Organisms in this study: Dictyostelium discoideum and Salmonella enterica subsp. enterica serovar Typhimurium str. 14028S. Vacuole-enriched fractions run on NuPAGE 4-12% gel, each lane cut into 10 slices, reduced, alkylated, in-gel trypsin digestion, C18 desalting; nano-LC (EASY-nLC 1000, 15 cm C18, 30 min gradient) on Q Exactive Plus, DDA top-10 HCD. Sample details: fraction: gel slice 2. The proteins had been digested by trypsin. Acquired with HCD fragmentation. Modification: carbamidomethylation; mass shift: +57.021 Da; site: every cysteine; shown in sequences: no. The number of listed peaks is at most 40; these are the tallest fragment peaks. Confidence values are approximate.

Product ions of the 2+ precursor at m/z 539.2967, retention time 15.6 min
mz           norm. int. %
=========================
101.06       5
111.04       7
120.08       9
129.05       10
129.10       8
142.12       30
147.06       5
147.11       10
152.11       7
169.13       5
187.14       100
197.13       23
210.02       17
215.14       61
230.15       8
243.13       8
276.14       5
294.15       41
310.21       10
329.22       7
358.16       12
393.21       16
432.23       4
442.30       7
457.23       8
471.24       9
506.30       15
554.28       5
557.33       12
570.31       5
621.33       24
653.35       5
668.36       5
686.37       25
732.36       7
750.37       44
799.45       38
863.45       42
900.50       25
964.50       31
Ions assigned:
147.11 y1
294.15 y2
393.21 y3
506.30 y4
621.33 y5
750.37 y6
863.45 y7
432.23 y7^2+
964.50 y8
215.14 b2
129.10 y1-H2O
230.15 y2-CH4SO
276.14 y2-H2O
329.22 y3-CH4SO
442.30 y4-CH4SO
557.33 y5-CH4SO
686.37 y6-CH4SO
732.36 y6-H2O
799.45 y7-CH4SO
900.50 y8-CH4SO
197.13 b2-H2O
310.21 b3-H2O
554.28 b5-H2O
187.14 a2
243.13 internal-IE
358.16 internal-IED
457.23 internal-EDLV
471.24 internal-IEDL
Sequence: ITIEDLVM[Oxidation]K [99%]
Error: +0.1 ppm; Cleavages seen: 8 of 8; Neutral mass: 1076.579 Da